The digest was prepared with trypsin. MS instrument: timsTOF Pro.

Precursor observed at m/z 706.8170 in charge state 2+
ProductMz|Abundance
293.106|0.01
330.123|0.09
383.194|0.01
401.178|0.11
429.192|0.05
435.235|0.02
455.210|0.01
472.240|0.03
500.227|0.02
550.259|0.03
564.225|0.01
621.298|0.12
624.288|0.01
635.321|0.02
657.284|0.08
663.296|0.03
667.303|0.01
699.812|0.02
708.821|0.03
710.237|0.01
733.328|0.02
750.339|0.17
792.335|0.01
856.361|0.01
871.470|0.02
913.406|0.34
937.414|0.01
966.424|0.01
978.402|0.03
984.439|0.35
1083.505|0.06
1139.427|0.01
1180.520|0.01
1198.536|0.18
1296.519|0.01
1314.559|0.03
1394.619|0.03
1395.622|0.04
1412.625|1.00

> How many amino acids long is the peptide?
12 residues long.

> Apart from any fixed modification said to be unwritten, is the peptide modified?
Yes: carbamidomethylation on C10.

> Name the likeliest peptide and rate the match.
VDDVAYEADC[Carbamidomethyl]KK (0.99)

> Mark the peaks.
435.24 y3
550.26 y4
621.30 y5
750.34 y6
913.41 y7
984.44 y8
1083.51 y9
1198.54 y10
657.28 y11^2
330.12 b3
429.19 b4
500.23 b5
663.30 b6
792.34 b7
978.40 b9
733.33 y6-NH3
966.42 y8-H2O
1180.52 y10-H2O
1296.52 y11-NH3
472.24 a5
1412.63 precursor

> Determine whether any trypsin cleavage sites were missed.
The chain stayed uncut after K11, which makes 1.

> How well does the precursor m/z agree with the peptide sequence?
Computed m/z 706.8217, giving -6.7 ppm error.

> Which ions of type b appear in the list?
b3, b4, b5, b6, b7 and b9.

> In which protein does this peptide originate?
Translationally-controlled tumor protein homolog (PDIGIT_LOCUS9633, A0A9W4XQ00), residues 62 to 73.